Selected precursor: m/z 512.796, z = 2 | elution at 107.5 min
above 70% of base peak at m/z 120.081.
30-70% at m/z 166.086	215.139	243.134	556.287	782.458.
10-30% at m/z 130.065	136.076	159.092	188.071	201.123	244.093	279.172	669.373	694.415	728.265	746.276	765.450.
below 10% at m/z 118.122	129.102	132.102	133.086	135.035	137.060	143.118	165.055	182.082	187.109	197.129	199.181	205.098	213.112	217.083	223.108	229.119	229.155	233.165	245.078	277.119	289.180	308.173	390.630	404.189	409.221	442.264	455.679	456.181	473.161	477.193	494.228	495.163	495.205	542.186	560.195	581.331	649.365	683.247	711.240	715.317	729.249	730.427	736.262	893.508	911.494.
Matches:
1. LEIIFSRF, 99%
Chemical formula: C50H77N11O12 | Calculated mass: 1023.5753 Da | Matched intensity: 47% | Bond coverage: 6 of 7 | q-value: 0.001 | Order taken from the database: S6-R7
Fragment assignments: y(1) (166.086), y(3) (409.221), y(4) (556.287), y(5) (669.373), y(6) (782.458), y(7) (911.494), b(2) (243.134), a(2) (215.139), Imm-F (120.081)

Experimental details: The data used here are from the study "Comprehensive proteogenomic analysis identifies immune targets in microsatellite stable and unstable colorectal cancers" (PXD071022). Derived from Homo sapiens. The sample: material: primary tumor tissue (large intestine); clinical group: colorectal adenocarcinoma; extract: HLA class I peptides (W6/32 immunoprecipitation). The peptides were not produced by a protease digestion step. Source instrument: Orbitrap Ascend.